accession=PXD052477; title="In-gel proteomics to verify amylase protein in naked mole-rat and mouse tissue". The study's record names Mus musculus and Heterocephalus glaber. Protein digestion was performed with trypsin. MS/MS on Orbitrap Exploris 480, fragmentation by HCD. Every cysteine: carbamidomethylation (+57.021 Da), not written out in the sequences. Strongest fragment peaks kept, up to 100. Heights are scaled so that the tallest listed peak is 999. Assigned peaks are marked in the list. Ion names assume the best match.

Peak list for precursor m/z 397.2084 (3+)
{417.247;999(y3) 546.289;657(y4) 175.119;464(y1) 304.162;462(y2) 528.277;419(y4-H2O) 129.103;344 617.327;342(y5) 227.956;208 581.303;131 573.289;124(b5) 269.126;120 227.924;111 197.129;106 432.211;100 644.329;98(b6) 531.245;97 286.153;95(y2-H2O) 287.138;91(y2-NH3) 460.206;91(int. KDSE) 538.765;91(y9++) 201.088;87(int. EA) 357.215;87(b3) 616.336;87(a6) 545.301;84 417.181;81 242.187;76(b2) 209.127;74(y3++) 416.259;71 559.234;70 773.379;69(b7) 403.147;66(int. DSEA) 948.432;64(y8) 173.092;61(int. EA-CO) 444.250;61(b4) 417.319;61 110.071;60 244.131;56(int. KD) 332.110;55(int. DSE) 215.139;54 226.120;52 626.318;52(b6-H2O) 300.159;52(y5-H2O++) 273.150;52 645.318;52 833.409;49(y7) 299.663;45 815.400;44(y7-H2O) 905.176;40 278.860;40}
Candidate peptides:
1. LKDSEAELQ[+0.9840]R | 99%
Elemental formula: C49H84N14O20
Monoisotopic mass: 1188.5986 Da
Mass error: +4.0 ppm
Matched intensity: 72%
Residues whose order the peaks leave open: none